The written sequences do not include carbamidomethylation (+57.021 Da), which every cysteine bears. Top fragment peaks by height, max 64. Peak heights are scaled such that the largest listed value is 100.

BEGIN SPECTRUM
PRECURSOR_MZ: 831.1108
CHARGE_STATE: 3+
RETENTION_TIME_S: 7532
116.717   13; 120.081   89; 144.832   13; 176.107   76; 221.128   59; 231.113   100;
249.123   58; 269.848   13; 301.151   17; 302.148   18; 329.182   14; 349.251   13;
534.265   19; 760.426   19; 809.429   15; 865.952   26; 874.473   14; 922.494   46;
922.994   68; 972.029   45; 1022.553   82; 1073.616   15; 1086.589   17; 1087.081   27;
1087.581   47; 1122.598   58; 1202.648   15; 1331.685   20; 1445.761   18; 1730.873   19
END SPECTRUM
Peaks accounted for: 534.265 is y5, 760.426 is y7, 874.473 is y8, 1073.616 is y10, 1202.648 is y11, 1331.685 is y12, 1730.873 is y16, 865.952 is y16^2, 922.494 is y17^2, 972.029 is y18^2, 1022.553 is y19^2, 1086.589 is y21^2, 249.123 is b2, 809.429 is b16^2, 922.994 is b18^2, 231.113 is b2-H2O, 302.148 is b3-H2O, 221.128 is a2, 301.151 is int TAGA, 329.182 is int INT, 120.081 is immonium F
Peptide: FTAGATVINTAIEEAKNLLSSANR (99%)
Mods: none
Theoretical neutral mass: 2490.3078 Da
Share of listed intensity explained: 74%
Bonds covered: 13 of 23
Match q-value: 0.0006
Measured neutral mass: 2490.311 Da

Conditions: The sample under study is from Stylophora pistillata. Experimental condition: material: skeleton (cleaned skeletal powder); treatment: BS3 cross-linking; extract: EDTA-soluble skeletal organic matrix. Cleaved with trypsin. The measurements were made on Q Exactive HF.